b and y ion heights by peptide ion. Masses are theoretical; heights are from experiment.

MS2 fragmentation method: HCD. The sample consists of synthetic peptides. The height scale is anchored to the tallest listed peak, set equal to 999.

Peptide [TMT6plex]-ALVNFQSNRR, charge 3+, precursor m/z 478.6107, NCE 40
```text
MZ=414.291, RelativeIntensity=999, label=b2
MZ=513.360, RelativeIntensity=490, label=b3
MZ=627.403, RelativeIntensity=490, label=b4
MZ=301.207, RelativeIntensity=470, label=b1
MZ=175.119, RelativeIntensity=440, label=y1
MZ=567.312, RelativeIntensity=70, label=y9++
MZ=404.215, RelativeIntensity=50, label=y6++
MZ=532.295, RelativeIntensity=50, label=y4
MZ=774.471, RelativeIntensity=50, label=b5
MZ=461.236, RelativeIntensity=40, label=y7++
MZ=510.770, RelativeIntensity=40, label=y8++
MZ=921.465, RelativeIntensity=40, label=y7
MZ=660.354, RelativeIntensity=30, label=y5
MZ=166.114, RelativeIntensity=20, label=y2++
MZ=223.135, RelativeIntensity=20, label=y3++
MZ=266.651, RelativeIntensity=20, label=y4++
MZ=330.680, RelativeIntensity=20, label=y5++
MZ=807.422, RelativeIntensity=20, label=y6
MZ=1020.533, RelativeIntensity=20, label=y8
MZ=331.220, RelativeIntensity=10, label=y2
MZ=445.263, RelativeIntensity=10, label=y3
MZ=902.530, RelativeIntensity=10, label=b6
```

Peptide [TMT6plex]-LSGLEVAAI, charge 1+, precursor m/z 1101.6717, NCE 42
```text
MZ=729.434, RelativeIntensity=999, label=b5
MZ=487.308, RelativeIntensity=929, label=b3
MZ=600.392, RelativeIntensity=709, label=b4
MZ=343.254, RelativeIntensity=639, label=b1
MZ=430.286, RelativeIntensity=549, label=b2
MZ=828.503, RelativeIntensity=170, label=b6
MZ=899.540, RelativeIntensity=80, label=b7
```

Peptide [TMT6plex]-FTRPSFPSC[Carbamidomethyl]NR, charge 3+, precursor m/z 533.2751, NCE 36
```text
MZ=633.277, RelativeIntensity=999, label=y5
MZ=964.431, RelativeIntensity=490, label=y8
MZ=317.697, RelativeIntensity=360, label=b3++
MZ=175.119, RelativeIntensity=350, label=y1
MZ=575.316, RelativeIntensity=300, label=b8++
MZ=712.353, RelativeIntensity=280, label=b10++
MZ=317.142, RelativeIntensity=250, label=y5++
MZ=483.274, RelativeIntensity=250, label=b6++
MZ=536.225, RelativeIntensity=190, label=y4
MZ=655.332, RelativeIntensity=150, label=b9++
MZ=780.346, RelativeIntensity=150, label=y6
MZ=478.286, RelativeIntensity=140, label=b2
MZ=377.239, RelativeIntensity=120, label=b1
MZ=867.378, RelativeIntensity=110, label=y7
MZ=409.740, RelativeIntensity=90, label=b5++
MZ=611.293, RelativeIntensity=60, label=y10++
MZ=289.162, RelativeIntensity=50, label=y2
MZ=449.193, RelativeIntensity=50, label=y3
MZ=482.719, RelativeIntensity=50, label=y8++
MZ=531.800, RelativeIntensity=50, label=b7++
MZ=366.224, RelativeIntensity=30, label=b4++
MZ=390.677, RelativeIntensity=30, label=y6++
MZ=560.769, RelativeIntensity=20, label=y9++
MZ=634.387, RelativeIntensity=20, label=b3
MZ=818.472, RelativeIntensity=10, label=b5
```

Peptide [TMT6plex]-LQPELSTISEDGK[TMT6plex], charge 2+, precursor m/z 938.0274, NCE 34
```text
MZ=471.313, RelativeIntensity=999, label=b2
MZ=433.297, RelativeIntensity=864, label=y2
MZ=343.254, RelativeIntensity=540, label=b1
MZ=764.399, RelativeIntensity=216, label=y5
MZ=1404.742, RelativeIntensity=189, label=y11
MZ=548.324, RelativeIntensity=135, label=y3
MZ=697.408, RelativeIntensity=135, label=b4
MZ=376.276, RelativeIntensity=81, label=y1
MZ=810.492, RelativeIntensity=81, label=b5
MZ=877.483, RelativeIntensity=81, label=y6
MZ=1065.562, RelativeIntensity=81, label=y8
MZ=1442.758, RelativeIntensity=81, label=b11
MZ=677.367, RelativeIntensity=54, label=y4
MZ=897.524, RelativeIntensity=54, label=b6
MZ=978.531, RelativeIntensity=54, label=y7
MZ=998.572, RelativeIntensity=54, label=b7
MZ=1111.656, RelativeIntensity=54, label=b8
MZ=1178.647, RelativeIntensity=54, label=y9
```

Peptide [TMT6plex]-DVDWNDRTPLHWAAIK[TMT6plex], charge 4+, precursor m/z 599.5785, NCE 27
```text
MZ=789.897, RelativeIntensity=999, label=b11++
MZ=612.639, RelativeIntensity=969, label=b13+++
MZ=560.397, RelativeIntensity=769, label=y3
MZ=631.434, RelativeIntensity=699, label=y4
MZ=721.367, RelativeIntensity=639, label=b10++
MZ=588.960, RelativeIntensity=569, label=b12+++
MZ=526.934, RelativeIntensity=519, label=b11+++
MZ=636.318, RelativeIntensity=500, label=b14+++
MZ=489.360, RelativeIntensity=380, label=y2
MZ=376.276, RelativeIntensity=350, label=y1
MZ=559.292, RelativeIntensity=250, label=b3
MZ=817.513, RelativeIntensity=150, label=y5
MZ=409.260, RelativeIntensity=130, label=y5++
MZ=674.013, RelativeIntensity=70, label=b15+++
MZ=477.790, RelativeIntensity=60, label=y6++
MZ=616.299, RelativeIntensity=40, label=b8++
MZ=474.624, RelativeIntensity=30, label=y10+++
MZ=345.197, RelativeIntensity=20, label=b1
MZ=974.442, RelativeIntensity=20, label=b6
MZ=684.372, RelativeIntensity=10, label=y15+++
```

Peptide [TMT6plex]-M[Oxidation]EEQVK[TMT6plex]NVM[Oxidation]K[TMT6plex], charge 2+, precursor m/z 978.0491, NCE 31
```text
MZ=376.276, RelativeIntensity=999, label=y1
MZ=1093.680, RelativeIntensity=599, label=y5
MZ=736.422, RelativeIntensity=549, label=y4
MZ=790.415, RelativeIntensity=519, label=b9++
MZ=523.311, RelativeIntensity=500, label=y2
MZ=725.429, RelativeIntensity=500, label=y8++
MZ=862.418, RelativeIntensity=470, label=b5
MZ=1219.676, RelativeIntensity=460, label=b6
MZ=763.349, RelativeIntensity=440, label=b4
MZ=660.907, RelativeIntensity=420, label=y7++
MZ=1432.787, RelativeIntensity=330, label=b8
MZ=1320.807, RelativeIntensity=320, label=y7
MZ=789.950, RelativeIntensity=270, label=y9++
MZ=377.206, RelativeIntensity=260, label=b1
MZ=1192.749, RelativeIntensity=260, label=y6
MZ=506.248, RelativeIntensity=250, label=b2
MZ=596.878, RelativeIntensity=220, label=y6++
MZ=635.291, RelativeIntensity=220, label=b3
MZ=716.897, RelativeIntensity=220, label=b8++
```

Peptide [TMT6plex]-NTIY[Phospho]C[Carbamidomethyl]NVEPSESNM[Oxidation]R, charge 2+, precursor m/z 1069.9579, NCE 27
```text
MZ=836.357, RelativeIntensity=999, label=y7
MZ=1303.559, RelativeIntensity=899, label=b8
MZ=558.345, RelativeIntensity=330, label=b3
MZ=1174.516, RelativeIntensity=280, label=b7
MZ=965.399, RelativeIntensity=260, label=y8
MZ=344.213, RelativeIntensity=230, label=b1
MZ=445.261, RelativeIntensity=200, label=b2
MZ=523.229, RelativeIntensity=190, label=y4
MZ=801.375, RelativeIntensity=160, label=b4
MZ=175.119, RelativeIntensity=110, label=y1
MZ=1075.448, RelativeIntensity=100, label=b6
MZ=1581.571, RelativeIntensity=90, label=y12
MZ=1064.468, RelativeIntensity=70, label=y9
MZ=1616.687, RelativeIntensity=70, label=b11
MZ=652.272, RelativeIntensity=60, label=y5
MZ=1338.541, RelativeIntensity=60, label=y11
MZ=961.405, RelativeIntensity=50, label=b5
MZ=1178.511, RelativeIntensity=50, label=y10
MZ=436.197, RelativeIntensity=40, label=y3
```

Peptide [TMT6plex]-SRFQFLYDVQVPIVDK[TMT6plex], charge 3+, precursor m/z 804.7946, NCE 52
```text
MZ=376.276, RelativeIntensity=999, label=y1
MZ=620.372, RelativeIntensity=609, label=b3
MZ=491.303, RelativeIntensity=494, label=y2
MZ=317.202, RelativeIntensity=333, label=b1
MZ=237.155, RelativeIntensity=310, label=b2++
MZ=374.719, RelativeIntensity=299, label=b4++
MZ=590.371, RelativeIntensity=287, label=y3
MZ=473.303, RelativeIntensity=207, label=b2
MZ=448.253, RelativeIntensity=172, label=b5++
MZ=748.430, RelativeIntensity=161, label=b4
MZ=643.840, RelativeIntensity=149, label=b8++
MZ=895.499, RelativeIntensity=149, label=b5
MZ=1286.673, RelativeIntensity=149, label=b8
MZ=621.369, RelativeIntensity=138, label=y9++
MZ=504.795, RelativeIntensity=103, label=b6++
MZ=310.690, RelativeIntensity=92, label=b3++
MZ=1008.583, RelativeIntensity=57, label=b6
MZ=586.327, RelativeIntensity=46, label=b7++
MZ=800.508, RelativeIntensity=46, label=y5
MZ=1171.646, RelativeIntensity=46, label=b7
```

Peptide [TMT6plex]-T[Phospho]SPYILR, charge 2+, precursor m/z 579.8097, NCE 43
```text
MZ=175.119, RelativeIntensity=999, label=y1
MZ=661.403, RelativeIntensity=340, label=y5
MZ=748.435, RelativeIntensity=220, label=y6
MZ=288.203, RelativeIntensity=130, label=y2
MZ=758.332, RelativeIntensity=110, label=b4
MZ=411.184, RelativeIntensity=100, label=b1
MZ=401.287, RelativeIntensity=90, label=y3
MZ=498.216, RelativeIntensity=80, label=b2
MZ=564.350, RelativeIntensity=80, label=y4
MZ=871.416, RelativeIntensity=30, label=b5
```

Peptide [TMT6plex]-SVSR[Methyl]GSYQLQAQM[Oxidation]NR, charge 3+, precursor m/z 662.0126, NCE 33
```text
MZ=675.372, RelativeIntensity=999, label=b10++
MZ=710.891, RelativeIntensity=619, label=b11++
MZ=554.801, RelativeIntensity=529, label=b8++
MZ=611.343, RelativeIntensity=519, label=b9++
MZ=774.920, RelativeIntensity=470, label=b12++
MZ=175.119, RelativeIntensity=360, label=y1
MZ=763.352, RelativeIntensity=300, label=y6
MZ=337.213, RelativeIntensity=240, label=b4++
MZ=876.436, RelativeIntensity=170, label=y7
MZ=289.162, RelativeIntensity=160, label=y2
MZ=564.256, RelativeIntensity=160, label=y4
MZ=490.772, RelativeIntensity=130, label=b7++
MZ=905.459, RelativeIntensity=130, label=b14++
MZ=848.438, RelativeIntensity=120, label=b13++
MZ=416.271, RelativeIntensity=100, label=b2
MZ=409.240, RelativeIntensity=80, label=b6++
MZ=503.303, RelativeIntensity=80, label=b3
MZ=317.202, RelativeIntensity=70, label=b1
MZ=436.197, RelativeIntensity=60, label=y3
MZ=1004.494, RelativeIntensity=60, label=y8
MZ=365.724, RelativeIntensity=50, label=b5++
MZ=382.179, RelativeIntensity=50, label=y6++
MZ=438.721, RelativeIntensity=30, label=y7++
```

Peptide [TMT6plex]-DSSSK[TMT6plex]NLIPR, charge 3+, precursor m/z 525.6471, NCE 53
```text
MZ=175.119, RelativeIntensity=999, label=y1
MZ=272.172, RelativeIntensity=509, label=y2
MZ=345.197, RelativeIntensity=370, label=b1
MZ=482.279, RelativeIntensity=330, label=b5++
MZ=539.301, RelativeIntensity=300, label=b6++
MZ=432.229, RelativeIntensity=160, label=b2
MZ=519.261, RelativeIntensity=140, label=b3
MZ=606.293, RelativeIntensity=130, label=b4
MZ=385.256, RelativeIntensity=80, label=y3
MZ=498.340, RelativeIntensity=50, label=y4
MZ=612.383, RelativeIntensity=40, label=y5
MZ=193.132, RelativeIntensity=20, label=y3++
MZ=572.356, RelativeIntensity=20, label=y8++
```

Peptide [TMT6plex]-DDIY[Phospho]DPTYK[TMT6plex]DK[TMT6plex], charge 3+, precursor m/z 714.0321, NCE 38
```text
MZ=605.366, RelativeIntensity=999, label=y6++
MZ=931.365, RelativeIntensity=400, label=b5
MZ=460.224, RelativeIntensity=250, label=b2
MZ=376.276, RelativeIntensity=220, label=y1
MZ=345.197, RelativeIntensity=120, label=b1
MZ=506.316, RelativeIntensity=90, label=y4++
MZ=573.308, RelativeIntensity=70, label=b3
MZ=491.303, RelativeIntensity=60, label=y2
MZ=424.784, RelativeIntensity=50, label=y3++
MZ=816.338, RelativeIntensity=50, label=b4
MZ=882.910, RelativeIntensity=50, label=b10++
MZ=840.936, RelativeIntensity=40, label=y9++
MZ=556.839, RelativeIntensity=20, label=y5++
MZ=662.879, RelativeIntensity=20, label=y7++
MZ=848.561, RelativeIntensity=20, label=y3
MZ=898.450, RelativeIntensity=20, label=y10++
MZ=1011.624, RelativeIntensity=20, label=y4
MZ=1209.724, RelativeIntensity=20, label=y6
MZ=784.394, RelativeIntensity=10, label=y8++
MZ=825.397, RelativeIntensity=10, label=b9++
```

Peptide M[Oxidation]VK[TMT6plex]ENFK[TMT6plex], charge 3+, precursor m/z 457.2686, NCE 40
```text
MZ=376.276, RelativeIntensity=999, label=y1
MZ=523.344, RelativeIntensity=430, label=y2
MZ=562.347, RelativeIntensity=240, label=y5++
MZ=637.387, RelativeIntensity=180, label=y3
MZ=766.430, RelativeIntensity=120, label=y4
MZ=302.688, RelativeIntensity=80, label=b3++
MZ=247.111, RelativeIntensity=60, label=b2
MZ=733.412, RelativeIntensity=50, label=b4
MZ=383.718, RelativeIntensity=40, label=y4++
MZ=604.369, RelativeIntensity=40, label=b3
```

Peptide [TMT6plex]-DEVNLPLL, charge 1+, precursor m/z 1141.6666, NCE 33
```text
MZ=687.351, RelativeIntensity=999, label=b4
MZ=800.435, RelativeIntensity=669, label=b5
MZ=474.240, RelativeIntensity=250, label=b2
MZ=573.308, RelativeIntensity=230, label=b3
MZ=345.197, RelativeIntensity=100, label=b1
MZ=342.239, RelativeIntensity=60, label=y3
MZ=1010.572, RelativeIntensity=60, label=b7
MZ=897.488, RelativeIntensity=50, label=b6
MZ=455.323, RelativeIntensity=10, label=y4
```